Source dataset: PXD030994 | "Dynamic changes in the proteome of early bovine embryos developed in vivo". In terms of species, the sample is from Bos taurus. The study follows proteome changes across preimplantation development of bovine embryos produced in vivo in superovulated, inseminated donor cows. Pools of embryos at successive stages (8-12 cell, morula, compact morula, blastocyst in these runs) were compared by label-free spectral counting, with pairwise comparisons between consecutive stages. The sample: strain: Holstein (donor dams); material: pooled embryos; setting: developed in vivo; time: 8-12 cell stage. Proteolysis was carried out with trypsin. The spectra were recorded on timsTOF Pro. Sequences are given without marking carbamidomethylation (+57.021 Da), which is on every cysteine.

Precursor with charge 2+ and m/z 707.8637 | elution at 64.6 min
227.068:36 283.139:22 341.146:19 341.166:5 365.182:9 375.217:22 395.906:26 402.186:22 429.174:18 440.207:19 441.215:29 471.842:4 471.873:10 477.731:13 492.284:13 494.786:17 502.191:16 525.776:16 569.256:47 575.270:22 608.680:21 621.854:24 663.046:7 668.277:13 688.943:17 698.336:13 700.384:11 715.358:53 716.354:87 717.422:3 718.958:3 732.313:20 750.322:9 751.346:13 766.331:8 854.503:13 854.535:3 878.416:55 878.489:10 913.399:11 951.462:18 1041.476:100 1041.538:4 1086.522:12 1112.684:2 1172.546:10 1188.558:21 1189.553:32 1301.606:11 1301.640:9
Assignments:
1041.48 y8
878.42 y7
715.36 y6
569.26 int(PNEVE)
375.22 y3
1188.56 y9
341.15 int(PNE)
698.34 y6-17
700.38 b5
1301.64 y10
Peptide candidates:
- ILFYYPNEVEK (0.99)
PTMs: none; Chemical formula: C69H99N13O19; Calculated mass: 1413.7180 Da; Share of listed intensity explained: 35%; Cleavages seen: 6 of 10; Protein's organism: Bos taurus; Neutral mass: 1413.713 Da; Residues the ladder does not order: P6-E8, V9-K11